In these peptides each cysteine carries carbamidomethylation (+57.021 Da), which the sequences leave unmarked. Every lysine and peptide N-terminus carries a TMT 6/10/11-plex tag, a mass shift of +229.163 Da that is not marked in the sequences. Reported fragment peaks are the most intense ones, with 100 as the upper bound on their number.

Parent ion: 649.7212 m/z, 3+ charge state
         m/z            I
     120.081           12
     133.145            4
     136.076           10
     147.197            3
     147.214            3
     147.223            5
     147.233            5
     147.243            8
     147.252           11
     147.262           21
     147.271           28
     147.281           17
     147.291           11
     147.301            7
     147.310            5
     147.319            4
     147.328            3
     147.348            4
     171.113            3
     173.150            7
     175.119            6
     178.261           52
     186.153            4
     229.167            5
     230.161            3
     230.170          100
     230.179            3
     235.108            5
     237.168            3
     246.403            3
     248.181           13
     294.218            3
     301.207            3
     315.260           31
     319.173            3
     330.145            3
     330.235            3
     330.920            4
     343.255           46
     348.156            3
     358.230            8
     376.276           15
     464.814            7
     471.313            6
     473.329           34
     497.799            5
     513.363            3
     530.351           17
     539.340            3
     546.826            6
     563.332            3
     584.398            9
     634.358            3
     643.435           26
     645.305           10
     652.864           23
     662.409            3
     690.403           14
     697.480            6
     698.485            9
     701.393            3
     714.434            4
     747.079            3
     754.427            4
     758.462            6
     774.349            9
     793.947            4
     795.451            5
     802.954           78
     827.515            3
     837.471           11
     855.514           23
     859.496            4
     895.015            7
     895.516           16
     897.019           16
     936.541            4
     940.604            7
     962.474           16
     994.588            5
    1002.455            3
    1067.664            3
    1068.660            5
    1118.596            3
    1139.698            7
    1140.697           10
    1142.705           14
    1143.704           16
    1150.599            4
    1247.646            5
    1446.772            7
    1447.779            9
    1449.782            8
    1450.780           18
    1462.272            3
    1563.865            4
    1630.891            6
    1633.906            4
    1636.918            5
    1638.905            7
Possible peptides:
1. LPSYFVRPDLGPK 0.99
Calculated monoisotopic mass: 1946.1395 Da | Precursor mass error: +1.2 ppm | Cleavages seen: 11 of 12 | Residues the ladder does not order: S3-Y4
What each peak is: 120.081 [imm F]; 136.076 [imm Y]; 230.170 [whole tag]; 237.168 [y2^2]; 315.260 [a1]; 330.145 [int. PSY-18]; 343.255 [b1]; 348.156 [int. PSY]; 376.276 [y1]; 473.329 [y2]; 497.799 [y7-17^2]; 530.351 [y3]; 546.826 [b7^2]; 643.435 [y4]; 652.864 [b9^2]; 662.409 [a4]; 690.403 [b4]; 754.427 [y11^2]; 758.462 [y5]; 793.947 [y12-18^2]; 802.954 [y12^2]; 837.471 [b5]; 855.514 [y6]; 936.541 [b6]; 994.588 [y7-17]

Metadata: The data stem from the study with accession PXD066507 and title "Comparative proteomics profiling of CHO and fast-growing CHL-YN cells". The sample was sourced from Cricetulus griseus. Sample conditions: tmt channels: CHO-K1-IgG cells, CHL-YN-IgG cells, lung tissue (triplicates); fraction: 23. The proteins had been digested by trypsin. How were the spectra acquired? On Orbitrap Fusion Lumos, using HCD.